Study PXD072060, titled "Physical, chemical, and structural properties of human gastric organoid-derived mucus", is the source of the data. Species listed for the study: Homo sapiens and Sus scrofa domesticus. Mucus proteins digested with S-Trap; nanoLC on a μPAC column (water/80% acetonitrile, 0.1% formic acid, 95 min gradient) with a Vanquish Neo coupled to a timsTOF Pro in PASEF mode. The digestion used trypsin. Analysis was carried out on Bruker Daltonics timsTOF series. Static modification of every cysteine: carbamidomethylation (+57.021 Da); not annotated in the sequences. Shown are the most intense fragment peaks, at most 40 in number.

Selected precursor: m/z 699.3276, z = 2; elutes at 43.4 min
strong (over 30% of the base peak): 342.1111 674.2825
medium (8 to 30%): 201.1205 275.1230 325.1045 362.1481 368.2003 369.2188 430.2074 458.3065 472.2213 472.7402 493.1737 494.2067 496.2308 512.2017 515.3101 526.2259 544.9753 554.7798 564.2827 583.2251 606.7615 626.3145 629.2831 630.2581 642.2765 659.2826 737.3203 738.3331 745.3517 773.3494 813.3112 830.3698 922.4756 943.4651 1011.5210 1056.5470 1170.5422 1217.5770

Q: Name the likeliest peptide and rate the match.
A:
1. VECSPTVGLICY	0.99

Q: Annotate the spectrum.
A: 342.1111 y(2), 922.4756 y(8), 674.2825 b(6), 773.3494 b(7), 830.3698 b(8), 943.4651 b(9), 1056.5470 b(10), 201.1205 a(2), 745.3517 a(7)